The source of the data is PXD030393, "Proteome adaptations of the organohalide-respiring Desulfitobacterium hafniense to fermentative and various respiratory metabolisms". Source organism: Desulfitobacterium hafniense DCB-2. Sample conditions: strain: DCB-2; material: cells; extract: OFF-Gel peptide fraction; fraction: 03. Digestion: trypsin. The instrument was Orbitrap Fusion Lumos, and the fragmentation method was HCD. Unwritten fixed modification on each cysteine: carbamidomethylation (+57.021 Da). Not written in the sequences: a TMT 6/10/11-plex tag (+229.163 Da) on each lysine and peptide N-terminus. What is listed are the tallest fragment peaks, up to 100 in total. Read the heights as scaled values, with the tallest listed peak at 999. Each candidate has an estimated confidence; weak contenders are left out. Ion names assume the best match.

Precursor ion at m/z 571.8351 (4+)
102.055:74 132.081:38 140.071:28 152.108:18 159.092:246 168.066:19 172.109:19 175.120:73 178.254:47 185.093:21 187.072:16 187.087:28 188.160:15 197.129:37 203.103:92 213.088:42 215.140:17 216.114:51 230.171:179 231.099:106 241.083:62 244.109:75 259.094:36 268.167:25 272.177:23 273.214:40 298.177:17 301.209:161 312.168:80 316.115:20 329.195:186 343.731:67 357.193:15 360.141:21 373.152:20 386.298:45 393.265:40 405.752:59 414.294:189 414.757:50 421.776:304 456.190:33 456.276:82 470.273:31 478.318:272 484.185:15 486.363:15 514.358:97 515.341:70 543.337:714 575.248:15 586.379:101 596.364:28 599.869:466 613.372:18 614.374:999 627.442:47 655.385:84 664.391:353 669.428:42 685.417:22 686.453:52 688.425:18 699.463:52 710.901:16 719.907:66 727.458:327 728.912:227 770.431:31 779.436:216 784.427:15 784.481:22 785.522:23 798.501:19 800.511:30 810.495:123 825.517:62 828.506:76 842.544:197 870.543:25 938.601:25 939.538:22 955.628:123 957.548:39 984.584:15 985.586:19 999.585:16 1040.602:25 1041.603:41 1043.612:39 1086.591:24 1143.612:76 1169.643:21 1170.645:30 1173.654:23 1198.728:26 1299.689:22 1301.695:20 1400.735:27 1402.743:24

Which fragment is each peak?
immonium E: 102.055
immonium W: 159.092
y1: 175.120
int. EG: 187.072
int. LT-H2O: 197.129
int. TE-CO: 203.103
int. TE-H2O: 213.088
int. LT: 215.140
int. GW-CO: 216.114
intact tag: 230.171
int. TE: 231.099
int. EE-H2O: 241.083
int. GW: 244.109
int. EE: 259.094
a1: 273.214
b1: 301.209
y3-NH3: 312.168
int. EEG: 316.115
y3: 329.195
y4^2: 343.731
int. GWL: 357.193
int. TEE: 360.141
int. EGW: 373.152
a2: 386.298
y5^2: 393.265
b2: 414.294
y6^2: 421.776
y7^2: 478.318
int. GVK: 514.358
a3: 515.341
b3: 543.337
a4: 586.379
b4-H2O: 596.364
y9^2: 599.869
b4: 614.374
int. LGVK: 627.442
y10-H2O^2: 655.385
y10^2: 664.391
y4-NH3: 669.428
y4: 686.453
a5: 699.463
y11-H2O^2: 719.907
b5: 727.458
y11^2: 728.912
y12-H2O^2: 770.431
y12^2: 779.436
y5: 785.522
a6: 800.511
b6-H2O: 810.495
y6-NH3: 825.517
b6: 828.506
y6: 842.544
y7-NH3: 938.601
b7-H2O: 939.538
y7: 955.628
b7: 957.548
b8: 1086.591
b9: 1143.612
y9: 1198.728

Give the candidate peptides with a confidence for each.
* AIEALTEEGWLGVKPGR, probability 99%